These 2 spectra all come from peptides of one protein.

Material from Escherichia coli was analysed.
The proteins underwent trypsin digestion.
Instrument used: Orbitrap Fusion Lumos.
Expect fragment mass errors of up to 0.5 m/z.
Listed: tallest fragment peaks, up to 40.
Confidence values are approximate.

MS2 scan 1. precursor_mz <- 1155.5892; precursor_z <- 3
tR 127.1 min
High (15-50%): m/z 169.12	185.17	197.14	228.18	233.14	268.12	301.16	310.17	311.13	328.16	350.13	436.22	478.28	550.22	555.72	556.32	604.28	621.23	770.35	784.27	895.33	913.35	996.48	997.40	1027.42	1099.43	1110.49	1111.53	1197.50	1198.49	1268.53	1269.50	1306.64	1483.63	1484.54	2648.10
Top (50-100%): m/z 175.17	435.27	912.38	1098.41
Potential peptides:
  LVKEYHLLNPVIVDC[Carbamidomethyl]TSSQAVADQYADFLR, almost certain
Peak annotations:
175.17  y1 +R
435.27  y3 +FL
550.22  y4 +D
621.23  y5 +A
784.27  y6 +Y
912.38  y7 +Q
1027.42  y8 +D
1098.41  y9 +A
1197.50  y10 +V
1268.53  y11 +A
1483.63  y13 +SQ
770.35  b6
996.48  b8 +LL
1110.49  b9 +N
555.72  b9++
1306.64  b11 +PV
895.33  y7-NH3
185.17  a2
604.28  y5-NH3 or b10++
436.22  y3 iso1
913.35  y7 iso1
997.40  b8 iso1
1099.43  y9 iso1
1111.53  b9 iso1
1198.49  y10 iso1
1269.50  y11 iso1

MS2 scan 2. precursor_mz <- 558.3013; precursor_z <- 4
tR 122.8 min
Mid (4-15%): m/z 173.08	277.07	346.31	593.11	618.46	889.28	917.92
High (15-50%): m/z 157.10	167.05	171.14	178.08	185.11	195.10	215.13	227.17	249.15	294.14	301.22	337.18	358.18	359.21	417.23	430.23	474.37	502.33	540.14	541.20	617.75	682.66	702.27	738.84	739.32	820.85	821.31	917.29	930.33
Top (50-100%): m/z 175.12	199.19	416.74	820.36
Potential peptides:
  LLAVGHYLESTVDIAESTRR, almost certain
Peak annotations:
175.12  y1 +R
416.74  y7++
474.37  y8++ +D
617.75  y11++ +STV
682.66  y12++ +E
738.84  y13++ +L
820.36  y14++ +Y
889.28  y15++ +H
917.29  y16++ +G
227.17  b2 +LL
157.10  y1-H2O
502.33  y4-NH3
702.27  y6-NH3
199.19  a2
593.11  b11++ or y15+++

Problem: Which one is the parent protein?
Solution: Bifunctional aspartokinase/homoserine dehydrogenase 1 (thrA, P00561).

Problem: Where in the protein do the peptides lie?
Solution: LLAVGHYLESTVDIAESTRR (154-173), LVKEYHLLNPVIVDCTSSQAVADQYADFLR (540-569).

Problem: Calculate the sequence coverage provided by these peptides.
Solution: 50 out of 820 residues (6%).